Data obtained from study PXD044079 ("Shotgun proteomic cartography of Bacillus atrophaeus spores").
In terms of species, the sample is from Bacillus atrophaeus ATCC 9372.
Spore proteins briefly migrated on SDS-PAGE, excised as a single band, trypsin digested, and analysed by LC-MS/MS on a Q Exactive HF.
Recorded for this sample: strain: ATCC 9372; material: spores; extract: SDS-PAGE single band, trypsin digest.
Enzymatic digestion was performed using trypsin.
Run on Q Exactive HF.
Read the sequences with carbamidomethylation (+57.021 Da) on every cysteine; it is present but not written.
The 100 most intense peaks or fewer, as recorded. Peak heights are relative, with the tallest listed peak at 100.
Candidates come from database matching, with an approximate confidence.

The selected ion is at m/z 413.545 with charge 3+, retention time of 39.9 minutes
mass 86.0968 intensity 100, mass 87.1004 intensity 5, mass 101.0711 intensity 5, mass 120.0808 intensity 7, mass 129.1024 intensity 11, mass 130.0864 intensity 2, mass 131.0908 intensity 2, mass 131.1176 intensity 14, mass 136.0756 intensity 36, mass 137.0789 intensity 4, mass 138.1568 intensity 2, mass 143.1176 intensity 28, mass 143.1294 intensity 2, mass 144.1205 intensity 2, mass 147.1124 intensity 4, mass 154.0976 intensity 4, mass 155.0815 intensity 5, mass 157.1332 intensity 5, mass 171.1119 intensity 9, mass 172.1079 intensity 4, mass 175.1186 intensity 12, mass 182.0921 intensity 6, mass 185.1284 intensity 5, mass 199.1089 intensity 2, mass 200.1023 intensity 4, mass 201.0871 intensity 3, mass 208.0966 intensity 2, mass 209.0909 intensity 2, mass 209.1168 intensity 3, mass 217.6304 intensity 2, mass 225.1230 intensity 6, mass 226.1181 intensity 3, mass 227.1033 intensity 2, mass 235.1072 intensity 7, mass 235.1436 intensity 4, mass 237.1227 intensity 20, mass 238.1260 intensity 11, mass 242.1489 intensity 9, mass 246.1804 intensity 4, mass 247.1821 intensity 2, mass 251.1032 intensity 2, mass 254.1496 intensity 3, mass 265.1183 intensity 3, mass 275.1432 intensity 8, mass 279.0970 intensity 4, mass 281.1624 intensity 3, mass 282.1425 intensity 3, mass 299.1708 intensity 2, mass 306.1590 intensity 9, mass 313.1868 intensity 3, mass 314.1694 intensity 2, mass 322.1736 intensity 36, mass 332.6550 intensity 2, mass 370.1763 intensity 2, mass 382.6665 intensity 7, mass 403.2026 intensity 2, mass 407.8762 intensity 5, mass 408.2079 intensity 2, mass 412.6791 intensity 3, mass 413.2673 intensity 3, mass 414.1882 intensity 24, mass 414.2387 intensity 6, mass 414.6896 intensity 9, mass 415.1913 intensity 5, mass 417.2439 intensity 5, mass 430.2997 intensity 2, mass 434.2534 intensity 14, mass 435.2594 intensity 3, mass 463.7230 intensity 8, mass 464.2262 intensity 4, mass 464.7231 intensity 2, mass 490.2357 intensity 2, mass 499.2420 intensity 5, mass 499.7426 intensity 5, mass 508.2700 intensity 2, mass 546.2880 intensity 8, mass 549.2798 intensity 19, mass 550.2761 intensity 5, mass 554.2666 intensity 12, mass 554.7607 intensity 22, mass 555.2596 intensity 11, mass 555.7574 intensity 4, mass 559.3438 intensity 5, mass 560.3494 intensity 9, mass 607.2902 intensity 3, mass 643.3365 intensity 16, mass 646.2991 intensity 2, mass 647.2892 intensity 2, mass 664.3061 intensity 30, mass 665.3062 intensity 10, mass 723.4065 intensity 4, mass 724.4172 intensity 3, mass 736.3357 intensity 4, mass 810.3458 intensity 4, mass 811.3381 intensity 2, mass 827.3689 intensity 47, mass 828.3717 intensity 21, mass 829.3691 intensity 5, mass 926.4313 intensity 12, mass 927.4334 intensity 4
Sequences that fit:
1) IQAVYDDKMR, probability 99%
Modified residues: none | Elemental formula: C53H87N15O17S | Share of listed intensity explained: 61% | Bonds covered: 8 of 9 | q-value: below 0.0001 | Neutral mass: 1237.613 Da | Residues whose order the peaks leave open: I1-Q2
What each peak is: 175.1186 (y1), 306.1590 (y2), 434.2534 (y3), 217.6304 (y3++), 549.2798 (y4), 275.1432 (y4++), 664.3061 (y5), 332.6550 (y5++), 827.3689 (y6), 926.4313 (y7), 463.7230 (y7++), 499.2420 (y8++), 242.1489 (b2), 313.1868 (b3), 209.1168 (y3-NH3++), 646.2991 (y5-H2O), 810.3458 (y6-NH3), 490.2357 (y8-H2O++), 554.2666 (y9-H2O++), 554.7607 (y9-NH3++), 225.1230 (b2-NH3), 143.1176 (internal AV-CO), 171.1119 (internal AV), 172.1079 (internal QA-CO), 200.1023 (internal QA), 251.1032 (internal YD-CO), 279.0970 (internal YD), 299.1708 (internal QAV), 86.0968 (immonium L/I), 101.0711 (immonium Q), 136.0756 (immonium Y), 87.1004 (immonium L/I 13C), 137.0789 (immonium Y 13C), 144.1205 (internal AV-CO 13C), 435.2594 (y3 13C), 464.2262 (y7++ 13C), 499.7426 (y8++ 13C), 555.2596 (y9-NH3++ 13C), 555.7574 (y9-NH3++ 13C2), 665.3062 (y5 13C), 828.3717 (y6 13C), 829.3691 (y6 13C2), 927.4334 (y7 13C)
Probably mixed in: DFDKEGFNNR, charge 3, m/z 414.52; its peaks: 403.2026 (y3), 550.2761 (y4), 607.2902 (y5), 736.3357 (y6)